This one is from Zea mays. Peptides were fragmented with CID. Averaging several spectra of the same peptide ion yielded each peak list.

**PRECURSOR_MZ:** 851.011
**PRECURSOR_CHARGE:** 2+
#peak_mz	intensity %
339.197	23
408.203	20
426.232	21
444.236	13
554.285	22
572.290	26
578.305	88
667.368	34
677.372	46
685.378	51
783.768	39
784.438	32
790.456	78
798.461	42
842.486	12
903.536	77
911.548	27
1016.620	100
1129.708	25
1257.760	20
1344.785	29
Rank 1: IGSVSGAILILVGLSSSK (confidence 99%)
Modified residues: none; Elemental formula: C76H137N19O24; Calculated mass: 1700.0084 Da; Intensity explained: 91%; Order not fixed by the main ion series: I1-V4, G6-A7, G13-L14, S15-K18
Assignments: [(339.197, "b4-H2O"), (408.203, "y4"), (426.232, "b5-H2O"), (444.236, "b5"), (554.285, "b7-H2O"), (572.290, "b7"), (578.305, "y6"), (667.368, "b8-H2O"), (677.372, "y7"), (685.378, "b8"), (790.456, "y8"), (798.461, "b9"), (842.486, "prec-NH3 2+"), (903.536, "y9"), (911.548, "b10"), (1016.620, "y10"), (1129.708, "y11"), (1257.760, "y13"), (1344.785, "y14")]